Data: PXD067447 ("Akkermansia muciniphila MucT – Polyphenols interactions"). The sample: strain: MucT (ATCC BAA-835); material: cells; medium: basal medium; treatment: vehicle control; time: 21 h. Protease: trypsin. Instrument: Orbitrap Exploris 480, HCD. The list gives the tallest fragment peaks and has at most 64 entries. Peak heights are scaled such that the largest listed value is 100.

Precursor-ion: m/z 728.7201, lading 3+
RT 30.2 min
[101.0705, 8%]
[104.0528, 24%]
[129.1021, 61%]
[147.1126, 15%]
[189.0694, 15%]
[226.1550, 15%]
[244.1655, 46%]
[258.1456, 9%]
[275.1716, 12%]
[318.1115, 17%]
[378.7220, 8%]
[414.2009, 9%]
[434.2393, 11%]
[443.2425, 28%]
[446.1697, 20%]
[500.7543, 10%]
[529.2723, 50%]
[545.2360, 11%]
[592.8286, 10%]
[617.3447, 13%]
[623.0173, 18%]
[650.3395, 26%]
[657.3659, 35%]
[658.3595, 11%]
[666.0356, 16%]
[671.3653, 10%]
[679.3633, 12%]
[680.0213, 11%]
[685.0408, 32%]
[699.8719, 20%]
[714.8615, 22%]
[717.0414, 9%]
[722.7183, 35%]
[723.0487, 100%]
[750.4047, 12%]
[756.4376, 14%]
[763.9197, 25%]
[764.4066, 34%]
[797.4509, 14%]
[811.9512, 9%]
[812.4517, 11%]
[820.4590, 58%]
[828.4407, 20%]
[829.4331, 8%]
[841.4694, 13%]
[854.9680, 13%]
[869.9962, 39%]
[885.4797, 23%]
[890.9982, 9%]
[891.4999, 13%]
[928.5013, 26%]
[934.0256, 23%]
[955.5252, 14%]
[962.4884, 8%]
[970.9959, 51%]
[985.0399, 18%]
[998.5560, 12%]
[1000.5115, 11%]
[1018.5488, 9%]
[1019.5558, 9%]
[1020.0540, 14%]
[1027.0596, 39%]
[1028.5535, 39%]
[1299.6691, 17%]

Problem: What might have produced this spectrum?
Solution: MGEQVLKRLEDEVKGGGNPK
Posterior probability: 99%

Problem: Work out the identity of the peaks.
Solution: {"Imm-Q": 101.0705, "Imm-M": 104.0528, "y1-H2O": 129.1021, "y1": 147.1126, "b2": 189.0694, "y2-H2O": 226.1550, "y2": 244.1655, "b3": 318.1115, "y8^2+": 378.7220, "internal-GEQV": 414.2009, "y9-H2O^2+": 434.2393, "y9^2+": 443.2425, "b4": 446.1697, "y10^2+": 500.7543, "y6": 529.2723, "b5": 545.2360, "b10^2+": 592.8286, "y17^3+": 623.0173, "b11^2+": 650.3395, "y7": 657.3659, "y18^3+": 666.0356, "y19^3+": 685.0408, "y13^2+": 699.8719, "b12^2+": 714.8615, "parent-H2O^3+": 722.7183, "parent-NH3^3+": 723.0487, "y8": 756.4376, "y14^2+": 763.9197, "y15-NH3^2+": 811.9512, "y15-NH3^2+ iso1": 812.4517, "y15^2+": 820.4590, "b14^2+": 828.4407, "y16^2+": 869.9962, "y9": 885.4797, "y17^2+": 934.0256, "b18-NH3^2+": 962.4884, "b18^2+": 970.9959, "y18^2+": 998.5560, "y10": 1000.5115, "y19-NH3^2+": 1018.5488, "y19^2+": 1027.0596, "b11": 1299.6691}